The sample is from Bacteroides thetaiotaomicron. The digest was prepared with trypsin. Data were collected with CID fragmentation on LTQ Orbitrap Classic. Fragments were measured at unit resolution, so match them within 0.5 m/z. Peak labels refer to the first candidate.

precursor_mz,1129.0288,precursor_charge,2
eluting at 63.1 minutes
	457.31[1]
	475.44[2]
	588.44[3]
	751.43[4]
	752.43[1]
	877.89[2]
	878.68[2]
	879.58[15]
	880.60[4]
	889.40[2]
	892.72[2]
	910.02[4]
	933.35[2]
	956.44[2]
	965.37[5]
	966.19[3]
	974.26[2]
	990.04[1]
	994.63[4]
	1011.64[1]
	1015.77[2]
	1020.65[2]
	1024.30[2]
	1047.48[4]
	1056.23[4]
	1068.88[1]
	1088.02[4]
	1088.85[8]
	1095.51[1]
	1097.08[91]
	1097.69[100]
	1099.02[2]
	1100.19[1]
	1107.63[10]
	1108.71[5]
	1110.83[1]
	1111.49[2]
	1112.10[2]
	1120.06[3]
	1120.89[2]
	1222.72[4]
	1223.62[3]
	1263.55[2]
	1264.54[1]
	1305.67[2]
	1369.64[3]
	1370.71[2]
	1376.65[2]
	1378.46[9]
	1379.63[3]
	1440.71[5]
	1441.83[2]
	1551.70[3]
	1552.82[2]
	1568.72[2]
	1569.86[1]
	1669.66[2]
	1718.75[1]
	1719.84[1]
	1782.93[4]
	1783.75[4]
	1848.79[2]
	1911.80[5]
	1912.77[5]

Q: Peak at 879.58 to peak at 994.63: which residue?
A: Spacing 115.05 -> aspartate (D), residue mass 115.03.

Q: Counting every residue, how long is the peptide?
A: Length: 18 residues.

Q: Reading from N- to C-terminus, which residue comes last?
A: K (lysine).

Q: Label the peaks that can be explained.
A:
* 475.44 = y4
* 588.44 = y5
* 751.43 = y6
* 752.43 = y6 iso1
* 879.58 = y7
* 880.60 = y7 iso1
* 910.02 = y15++
* 974.26 = y16++
* 994.63 = y8
* 1107.63 = y9
* 1108.71 = y9 iso1
* 1120.06 = precursor-H2O++
* 1222.72 = y10
* 1223.62 = y10 iso1
* 1263.55 = b10
* 1264.54 = b10 iso1
* 1369.64 = y11
* 1370.71 = y11 iso1
* 1378.46 = b11
* 1379.63 = b11 iso1
* 1440.71 = y12
* 1441.83 = y12 iso1
* 1551.70 = y13-NH3
* 1552.82 = y13-NH3 iso1
* 1568.72 = y13
* 1569.86 = y13 iso1
* 1669.66 = b13
* 1782.93 = b14
* 1783.75 = b14 iso1
* 1911.80 = b15
* 1912.77 = b15 iso1

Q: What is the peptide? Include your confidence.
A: YFQSYQAM(+15.99)DIDKYIEQAK
Confidence: confident, 99%

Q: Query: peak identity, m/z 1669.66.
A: The signal at m/z 1669.66 corresponds to b13, namely the first 13 residues (YFQSYQAMDIDKY), charge 1+.

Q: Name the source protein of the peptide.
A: Uncharacterized protein (BatF92_07420, A0A679H727), residues 216 to 233 (shared; other genes: 5).

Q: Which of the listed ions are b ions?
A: b10, b11, b13, b14 and b15.